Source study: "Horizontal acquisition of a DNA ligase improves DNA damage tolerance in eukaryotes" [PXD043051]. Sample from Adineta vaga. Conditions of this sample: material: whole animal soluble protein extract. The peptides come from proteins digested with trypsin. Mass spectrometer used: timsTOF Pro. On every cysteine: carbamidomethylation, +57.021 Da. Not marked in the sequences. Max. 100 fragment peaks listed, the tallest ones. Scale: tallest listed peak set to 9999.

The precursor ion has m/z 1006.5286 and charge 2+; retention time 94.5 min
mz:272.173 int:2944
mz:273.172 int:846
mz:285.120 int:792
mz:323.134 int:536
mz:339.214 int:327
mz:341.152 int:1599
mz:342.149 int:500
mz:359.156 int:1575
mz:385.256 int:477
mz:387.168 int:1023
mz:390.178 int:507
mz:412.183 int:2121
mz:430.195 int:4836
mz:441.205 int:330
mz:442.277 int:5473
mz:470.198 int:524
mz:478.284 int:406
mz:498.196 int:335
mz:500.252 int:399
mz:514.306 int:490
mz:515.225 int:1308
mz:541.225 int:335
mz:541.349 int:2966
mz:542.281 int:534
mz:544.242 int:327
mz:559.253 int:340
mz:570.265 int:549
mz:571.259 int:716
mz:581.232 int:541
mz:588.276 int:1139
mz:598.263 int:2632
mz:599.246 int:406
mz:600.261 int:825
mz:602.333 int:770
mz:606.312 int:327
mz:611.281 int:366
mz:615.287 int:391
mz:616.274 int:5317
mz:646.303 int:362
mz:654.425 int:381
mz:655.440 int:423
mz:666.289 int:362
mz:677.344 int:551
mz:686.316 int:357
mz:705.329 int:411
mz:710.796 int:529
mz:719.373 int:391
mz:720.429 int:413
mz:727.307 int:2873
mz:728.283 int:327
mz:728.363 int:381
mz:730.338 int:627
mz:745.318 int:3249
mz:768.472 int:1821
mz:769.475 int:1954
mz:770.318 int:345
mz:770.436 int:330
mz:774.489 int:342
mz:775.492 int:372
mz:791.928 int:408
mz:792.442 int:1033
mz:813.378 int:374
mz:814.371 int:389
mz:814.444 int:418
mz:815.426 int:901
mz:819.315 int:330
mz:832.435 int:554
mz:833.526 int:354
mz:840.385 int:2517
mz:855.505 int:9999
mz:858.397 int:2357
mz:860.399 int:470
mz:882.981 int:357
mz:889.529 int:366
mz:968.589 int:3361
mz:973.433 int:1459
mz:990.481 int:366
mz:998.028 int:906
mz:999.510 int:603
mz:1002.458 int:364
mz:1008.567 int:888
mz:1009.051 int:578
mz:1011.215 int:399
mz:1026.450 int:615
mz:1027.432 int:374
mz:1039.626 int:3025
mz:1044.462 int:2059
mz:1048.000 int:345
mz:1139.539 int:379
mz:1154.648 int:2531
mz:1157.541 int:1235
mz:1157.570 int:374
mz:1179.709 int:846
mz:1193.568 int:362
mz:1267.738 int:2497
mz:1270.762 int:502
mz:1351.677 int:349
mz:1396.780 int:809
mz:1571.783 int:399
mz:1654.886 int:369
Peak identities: 272.17 -> y2 +PR | 385.26 -> y3 +I | 442.28 -> y4 +G | 541.35 -> y5 +V | 654.43 -> y6 +L | 768.47 -> y7 +N | 855.51 -> y8 +S | 968.59 -> y9 +I | 1039.63 -> y10 +A | 1154.65 -> y11 +D | 1267.74 -> y12 +L | 1396.78 -> y13 +E | 791.93 -> y14++ +W | 359.16 -> b3 +ETQ | 430.20 -> b4 +A | 616.27 -> b5 +W | 745.32 -> b6 +E | 858.40 -> b7 +L | 973.43 -> b8 +D | 1044.46 -> b9 +A | 1157.54 -> b10 +I | 882.98 -> y16-NH3++ | 412.18 -> b4-H2O | 598.26 -> b5-H2O | 599.25 -> b5-NH3 | 727.31 -> b6-H2O | 728.28 -> b6-NH3 | 840.39 -> b7-H2O | 1026.45 -> b9-H2O | 1027.43 -> b9-NH3 | 1139.54 -> b10-H2O | 588.28 -> a5 | 998.03 -> parent-NH3++ | 387.17 -> int AWE | 500.25 -> int AWEL | 515.23 -> int QAWE | 544.24 -> int WELD
Likeliest peptide: ETQAWELDAISNLVGIPR (prob. 0.99)
PTMs: none
Chemical formula: C89H142N24O29
Theoretical neutral mass: 2011.0375 Da
Mass error: +2.6 ppm
Explained intensity: 70%
Bond coverage: 14 of 17
Protein match: EF-hand domain-containing protein (EDS130_LOCUS7295, A0A814PKM6)
Residues: 9-26
Precursor neutral mass: 2011.043 Da